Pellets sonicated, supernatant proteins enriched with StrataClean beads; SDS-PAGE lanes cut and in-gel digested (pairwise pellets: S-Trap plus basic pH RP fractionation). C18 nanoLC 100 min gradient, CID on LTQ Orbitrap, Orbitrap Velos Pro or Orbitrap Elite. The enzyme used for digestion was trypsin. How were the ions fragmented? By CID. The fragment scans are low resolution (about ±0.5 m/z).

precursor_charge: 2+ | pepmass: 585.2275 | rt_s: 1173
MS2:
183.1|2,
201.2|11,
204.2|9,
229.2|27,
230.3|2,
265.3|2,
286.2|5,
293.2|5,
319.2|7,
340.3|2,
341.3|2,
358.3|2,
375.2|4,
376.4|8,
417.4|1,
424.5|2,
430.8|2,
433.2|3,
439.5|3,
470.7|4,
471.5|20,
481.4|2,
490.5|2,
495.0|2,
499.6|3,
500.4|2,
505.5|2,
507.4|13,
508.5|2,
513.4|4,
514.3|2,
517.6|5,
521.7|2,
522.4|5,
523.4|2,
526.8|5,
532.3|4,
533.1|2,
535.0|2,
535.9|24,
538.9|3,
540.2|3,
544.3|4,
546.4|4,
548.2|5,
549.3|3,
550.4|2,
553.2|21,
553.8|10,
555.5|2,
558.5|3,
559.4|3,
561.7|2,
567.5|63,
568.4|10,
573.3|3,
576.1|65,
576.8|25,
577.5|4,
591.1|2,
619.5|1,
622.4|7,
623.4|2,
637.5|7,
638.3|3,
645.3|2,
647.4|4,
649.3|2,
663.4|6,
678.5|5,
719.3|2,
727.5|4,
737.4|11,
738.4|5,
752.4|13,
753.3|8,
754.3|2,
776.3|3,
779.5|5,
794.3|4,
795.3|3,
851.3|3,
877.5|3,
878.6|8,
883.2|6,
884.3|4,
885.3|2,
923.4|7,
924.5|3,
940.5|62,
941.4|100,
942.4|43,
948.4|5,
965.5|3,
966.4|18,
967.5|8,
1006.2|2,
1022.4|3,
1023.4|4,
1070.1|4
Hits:
#1 VEGM(ox)DDMGN(deam)GK (prob. 98%)
Mods: oxidation on M4 and deamidation on N9 | Formula: C44H72N12O21S2 | Monoisotopic mass: 1168.4376 Da | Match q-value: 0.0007 | From protein: Elongation factor G (fusA, A0A1M5ZRX4) | Organism: Butyrivibrio fibrisolvens | Neutral mass: 1168.440 Da
Peak labels: 204.2: y2, 319.2: y3, 376.4: y4, 507.4: y5, 622.4: y6, 737.4: y7, 941.4: y9, 471.5: y9 2+, 535.9: y10 2+, 229.2: b2, 286.2: b3, 433.2: b4, 548.2: b5, 663.4: b6, 794.3: b7, 851.3: b8, 966.4: b9, 1023.4: b10, 358.3: y4-H2O, 923.4: y9-H2O, 645.3: b6-H2O, 776.3: b7-H2O, 948.4: b9-H2O, 201.2: a2, 576.1: precursor-H2O 2+, 508.5: y5 isotope, 623.4: y6 isotope, 738.4: y7 isotope, 924.5: y9-H2O isotope, 942.4: y9 isotope, 967.5: b9 isotope